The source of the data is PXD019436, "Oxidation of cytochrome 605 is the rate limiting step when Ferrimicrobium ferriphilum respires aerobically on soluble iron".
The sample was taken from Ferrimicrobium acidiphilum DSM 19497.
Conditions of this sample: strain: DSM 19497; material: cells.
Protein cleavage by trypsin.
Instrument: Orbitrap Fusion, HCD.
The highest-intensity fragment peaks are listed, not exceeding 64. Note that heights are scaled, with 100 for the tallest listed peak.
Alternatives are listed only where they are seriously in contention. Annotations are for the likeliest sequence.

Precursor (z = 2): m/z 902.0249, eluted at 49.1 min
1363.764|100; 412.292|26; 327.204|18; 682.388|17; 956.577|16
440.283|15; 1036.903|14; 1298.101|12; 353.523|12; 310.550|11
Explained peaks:
1363.764 → y13
412.292 → a5
327.204 → b4
682.388 → y13^2
956.577 → y10
440.283 → b5
Potential peptides:
  GVGILPFYPLASGLLTGK [low]